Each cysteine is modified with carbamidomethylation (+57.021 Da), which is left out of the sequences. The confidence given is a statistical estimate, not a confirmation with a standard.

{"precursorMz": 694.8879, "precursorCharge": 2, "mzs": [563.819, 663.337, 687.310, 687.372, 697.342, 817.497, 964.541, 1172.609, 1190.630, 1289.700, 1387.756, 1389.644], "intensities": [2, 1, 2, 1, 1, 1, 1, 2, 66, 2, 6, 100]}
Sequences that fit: {"VVPEM[+15.9949]TEILK[+86.0368]K": "35%"}
Labelled peaks:
817.497  y6
964.541  y7
1190.630  y9
1289.700  y10
1172.609  y9-H2O

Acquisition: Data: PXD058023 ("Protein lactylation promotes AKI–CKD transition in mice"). In terms of species, the sample is from Mus musculus. The sample: material: kidney. The digestion used trypsin. MS used: timsTOF Pro. Charge deconvolution was applied to those fragments whose charge was readable.